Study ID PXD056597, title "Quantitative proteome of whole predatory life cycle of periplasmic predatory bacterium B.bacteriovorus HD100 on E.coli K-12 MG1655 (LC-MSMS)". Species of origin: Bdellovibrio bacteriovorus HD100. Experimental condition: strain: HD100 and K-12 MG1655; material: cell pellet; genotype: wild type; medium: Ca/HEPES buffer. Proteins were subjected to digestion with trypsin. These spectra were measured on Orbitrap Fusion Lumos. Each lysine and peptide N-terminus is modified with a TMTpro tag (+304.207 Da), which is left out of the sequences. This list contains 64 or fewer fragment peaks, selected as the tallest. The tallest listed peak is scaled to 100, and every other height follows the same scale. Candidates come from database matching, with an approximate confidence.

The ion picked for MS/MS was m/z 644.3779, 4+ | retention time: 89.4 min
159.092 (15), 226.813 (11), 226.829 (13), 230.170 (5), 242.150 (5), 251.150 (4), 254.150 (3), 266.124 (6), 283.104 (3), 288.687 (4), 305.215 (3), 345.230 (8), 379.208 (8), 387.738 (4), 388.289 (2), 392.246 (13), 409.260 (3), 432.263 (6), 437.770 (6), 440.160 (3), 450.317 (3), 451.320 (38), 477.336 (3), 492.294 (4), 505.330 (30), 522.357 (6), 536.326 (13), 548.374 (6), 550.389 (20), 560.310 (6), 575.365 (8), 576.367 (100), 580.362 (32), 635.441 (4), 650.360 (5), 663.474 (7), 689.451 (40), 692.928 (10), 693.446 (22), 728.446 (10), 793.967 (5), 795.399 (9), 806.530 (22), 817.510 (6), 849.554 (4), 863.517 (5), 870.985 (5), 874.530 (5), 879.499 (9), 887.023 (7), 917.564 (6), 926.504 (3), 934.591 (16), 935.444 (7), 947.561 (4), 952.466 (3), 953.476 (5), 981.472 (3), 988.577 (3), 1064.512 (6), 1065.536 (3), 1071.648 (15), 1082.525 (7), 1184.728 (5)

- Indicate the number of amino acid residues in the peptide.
  A total of 18 residues.

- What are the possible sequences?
  #1 SIALQGNMATVIHQLIEK (99%)

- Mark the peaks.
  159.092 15 unknown
226.813 11 unknown
226.829 13 unknown
230.170 5 unknown
242.150 5 LQ internal
251.150 4 IH internal
254.150 3 unknown
266.124 6 HQ internal
283.104 3 unknown
288.687 4 unknown
305.215 3 intact tag
345.230 8 unknown
379.208 8 IHQ internal
387.738 4 unknown
388.289 2 unknown
392.246 13 b1
409.260 3 unknown
432.263 6 unknown
437.770 6 unknown
440.160 3 unknown
450.317 3 unknown
451.320 38 y1
477.336 3 a2
492.294 4 IHQL internal
505.330 30 b2
522.357 6 unknown
536.326 13 y6++
548.374 6 a3
550.389 20 unknown
560.310 6 unknown
575.365 8 unknown
576.367 100 b3
580.362 32 y2
635.441 4 unknown
650.360 5 unknown
663.474 7 unknown
689.451 40 b4
692.928 10 y9++
693.446 22 y3
728.446 10 y10++
793.967 5 y11++
795.399 9 unknown
806.530 22 y4
817.510 6 b5
849.554 4 unknown
863.517 5 unknown
870.985 5 y13-NH3++
874.530 5 b6
879.499 9 y13++
887.023 7 unknown
917.564 6 y5-NH3
926.504 3 unknown
934.591 16 y5
935.444 7 unknown
947.561 4 unknown
952.466 3 unknown
953.476 5 unknown
981.472 3 unknown
988.577 3 b7
1064.512 6 unknown
1065.536 3 unknown
1071.648 15 y6
1082.525 7 unknown
1184.728 5 y7

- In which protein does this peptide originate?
  Urocanate hydratase (hutU, Q6MJM2), residues 234 to 251.

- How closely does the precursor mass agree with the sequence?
  The deviation from the calculated m/z of 644.3788 is -1.4 ppm.

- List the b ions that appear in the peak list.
  b1, b2, b3, b4, b5, b6 and b7.

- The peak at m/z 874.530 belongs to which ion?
  m/z 874.530 = b6; the first 6 residues (SIALQG), charge 1+.